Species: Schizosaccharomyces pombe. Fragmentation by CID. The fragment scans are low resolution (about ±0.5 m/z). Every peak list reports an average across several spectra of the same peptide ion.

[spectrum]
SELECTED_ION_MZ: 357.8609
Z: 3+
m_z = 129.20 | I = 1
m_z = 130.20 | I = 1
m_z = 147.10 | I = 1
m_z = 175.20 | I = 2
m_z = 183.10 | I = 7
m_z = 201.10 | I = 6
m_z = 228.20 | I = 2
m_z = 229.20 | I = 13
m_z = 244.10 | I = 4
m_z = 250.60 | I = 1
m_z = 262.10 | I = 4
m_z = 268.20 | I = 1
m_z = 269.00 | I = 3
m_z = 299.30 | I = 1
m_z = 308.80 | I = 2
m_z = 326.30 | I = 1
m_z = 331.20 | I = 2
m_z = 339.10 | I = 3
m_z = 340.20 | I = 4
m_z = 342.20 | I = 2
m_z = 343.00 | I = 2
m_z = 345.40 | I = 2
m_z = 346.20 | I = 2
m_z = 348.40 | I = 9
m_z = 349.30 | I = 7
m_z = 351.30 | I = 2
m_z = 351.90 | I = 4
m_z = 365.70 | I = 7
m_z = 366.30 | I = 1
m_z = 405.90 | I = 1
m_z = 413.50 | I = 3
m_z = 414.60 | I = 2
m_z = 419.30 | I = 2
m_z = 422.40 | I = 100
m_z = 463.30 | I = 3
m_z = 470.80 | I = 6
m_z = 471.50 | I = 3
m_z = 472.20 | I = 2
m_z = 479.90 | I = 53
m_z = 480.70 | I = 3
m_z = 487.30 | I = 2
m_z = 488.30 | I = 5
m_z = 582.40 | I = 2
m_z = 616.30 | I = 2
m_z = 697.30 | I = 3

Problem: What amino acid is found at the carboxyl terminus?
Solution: The residue is lysine (K).

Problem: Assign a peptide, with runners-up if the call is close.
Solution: LDINKPEDK, 99%

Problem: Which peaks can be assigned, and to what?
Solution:
201.10,a(2)+
229.20,b(2)+
262.10,y(2)+
342.20,b(3)+
365.70,y(6)++
422.40,y(7)++
463.30,b(8)++
479.90,y(8)++
488.30,y(4)+

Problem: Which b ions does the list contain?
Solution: b2, b3 and b8.

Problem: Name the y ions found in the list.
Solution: y2, y4, y6, y7 and y8.